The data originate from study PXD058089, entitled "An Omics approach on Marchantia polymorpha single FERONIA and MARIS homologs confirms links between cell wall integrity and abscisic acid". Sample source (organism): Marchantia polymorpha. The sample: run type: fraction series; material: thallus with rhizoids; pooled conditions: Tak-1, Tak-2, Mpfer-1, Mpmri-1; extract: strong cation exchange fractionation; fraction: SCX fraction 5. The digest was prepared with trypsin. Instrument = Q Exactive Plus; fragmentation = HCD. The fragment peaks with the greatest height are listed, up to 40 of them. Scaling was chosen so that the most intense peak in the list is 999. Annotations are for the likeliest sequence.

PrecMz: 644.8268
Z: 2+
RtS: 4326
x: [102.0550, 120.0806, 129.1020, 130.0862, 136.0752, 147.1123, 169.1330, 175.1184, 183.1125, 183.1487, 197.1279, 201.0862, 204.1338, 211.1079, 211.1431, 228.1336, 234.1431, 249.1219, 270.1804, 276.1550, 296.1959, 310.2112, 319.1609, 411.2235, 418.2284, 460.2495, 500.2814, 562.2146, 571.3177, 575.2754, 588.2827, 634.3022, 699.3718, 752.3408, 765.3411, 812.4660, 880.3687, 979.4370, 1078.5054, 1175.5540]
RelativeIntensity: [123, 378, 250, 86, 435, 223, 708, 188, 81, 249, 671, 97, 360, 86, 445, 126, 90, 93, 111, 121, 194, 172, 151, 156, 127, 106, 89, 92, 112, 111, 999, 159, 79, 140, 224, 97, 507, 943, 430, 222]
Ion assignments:
147.1123,y1
204.1338,y2
319.1609,y3
418.2284,y4
634.3022,y6
765.3411,y7
880.3687,y8
979.4370,y9
1078.5054,y10
1175.5540,y11
588.2827,y11++
211.1431,b2
310.2112,b3
129.1020,y1-H2O
130.0862,y1-NH3
183.1487,a2
169.1330,internal-PV-CO
197.1279,internal-PV
296.1959,internal-PVV
411.2235,internal-PVVD
102.0550,Imm-E
Proposed sequence: IPVVDMSEVDGK
Match probability: 0.99
Lower-ranked matches: none
Modified residues: none | Matched intensity: 74% | Backbone bonds with an ion: 10 of 11 | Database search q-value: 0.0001 | Precursor neutral mass: 1287.639 Da | Residues the ladder does not order: S7-E8